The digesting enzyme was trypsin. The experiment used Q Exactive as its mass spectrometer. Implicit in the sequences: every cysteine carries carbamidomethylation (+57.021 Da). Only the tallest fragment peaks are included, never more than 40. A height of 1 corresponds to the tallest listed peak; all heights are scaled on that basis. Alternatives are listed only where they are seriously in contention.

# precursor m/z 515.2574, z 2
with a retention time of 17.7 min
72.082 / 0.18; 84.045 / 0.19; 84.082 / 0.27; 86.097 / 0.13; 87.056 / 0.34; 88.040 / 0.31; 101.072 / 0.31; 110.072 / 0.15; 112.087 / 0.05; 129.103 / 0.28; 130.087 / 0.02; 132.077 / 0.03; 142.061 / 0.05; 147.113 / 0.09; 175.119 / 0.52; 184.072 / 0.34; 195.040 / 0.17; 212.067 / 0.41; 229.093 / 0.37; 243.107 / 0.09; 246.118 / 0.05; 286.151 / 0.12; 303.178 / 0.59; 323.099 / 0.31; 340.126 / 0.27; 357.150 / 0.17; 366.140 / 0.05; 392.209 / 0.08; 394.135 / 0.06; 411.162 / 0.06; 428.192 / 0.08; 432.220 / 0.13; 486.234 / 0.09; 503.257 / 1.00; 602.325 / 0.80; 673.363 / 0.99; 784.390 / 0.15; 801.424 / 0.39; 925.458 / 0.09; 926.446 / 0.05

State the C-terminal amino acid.
Arginine, R.

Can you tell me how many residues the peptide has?
9 residues in total.

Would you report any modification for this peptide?
No modifications to list.

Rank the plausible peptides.
NNQAVAEQR
Certainty: 99%

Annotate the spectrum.
72.082: V immonium
84.045: E-18 immonium
87.056: a(1)
101.072: Q immonium
112.087: R-17 immonium
175.119: y(1)
212.067: b(2)-17
229.093: b(2)
243.107: internal NQ
286.151: y(2)-17
303.178: y(2)
340.126: b(3)-17
357.150: b(3)
392.209: y(7)-18^2
411.162: b(4)-17
428.192: b(4)
432.220: y(3)
486.234: y(4)-17
503.257: y(4)
602.325: y(5)
673.363: y(6)
784.390: y(7)-17
801.424: y(7)

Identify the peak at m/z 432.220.
m/z 432.220 is due to y(3), that is, the last 3 residues (EQR), charge 1+.